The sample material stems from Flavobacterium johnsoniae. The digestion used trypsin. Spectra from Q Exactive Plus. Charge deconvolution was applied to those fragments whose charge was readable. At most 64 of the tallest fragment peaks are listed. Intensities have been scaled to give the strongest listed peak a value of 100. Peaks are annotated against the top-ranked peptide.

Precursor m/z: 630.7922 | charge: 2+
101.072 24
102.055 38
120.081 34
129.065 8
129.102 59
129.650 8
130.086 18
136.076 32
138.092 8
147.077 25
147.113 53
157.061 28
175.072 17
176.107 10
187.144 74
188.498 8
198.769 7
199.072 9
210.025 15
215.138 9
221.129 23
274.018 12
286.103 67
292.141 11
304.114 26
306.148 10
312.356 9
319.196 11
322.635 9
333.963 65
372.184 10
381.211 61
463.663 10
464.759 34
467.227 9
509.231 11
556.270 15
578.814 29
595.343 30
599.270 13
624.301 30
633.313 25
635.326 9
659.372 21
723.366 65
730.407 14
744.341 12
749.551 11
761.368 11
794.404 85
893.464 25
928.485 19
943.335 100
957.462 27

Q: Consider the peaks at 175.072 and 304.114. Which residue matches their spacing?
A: Observed 129.042, residue mass 129.043, matched to glutamate (E).

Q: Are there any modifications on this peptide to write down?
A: Yes, namely oxidation on M7.

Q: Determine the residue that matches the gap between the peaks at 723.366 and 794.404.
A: Delta = 71.038; match: alanine (A) (residue mass 71.037).

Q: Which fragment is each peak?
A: y1+ = 147.113, y3+ = 319.196, y6+ = 624.301, y7+ = 723.366, y8+ = 794.404, y9+ = 957.462, b2+ = 175.072, b3+ = 304.114, y1-H2O+ = 129.102, y1-NH3+ = 130.086, y7-CH4SO+ = 659.372, y8-CH4SO+ = 730.407, y9-CH4SO+ = 893.464, b2-H2O+ = 157.061, b3-H2O+ = 286.103, a2+ = 147.077, E immonium = 102.055, Y immonium = 136.076

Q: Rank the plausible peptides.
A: SSEYAVM[+15.9949]SATAK
Assignment confidence: 99%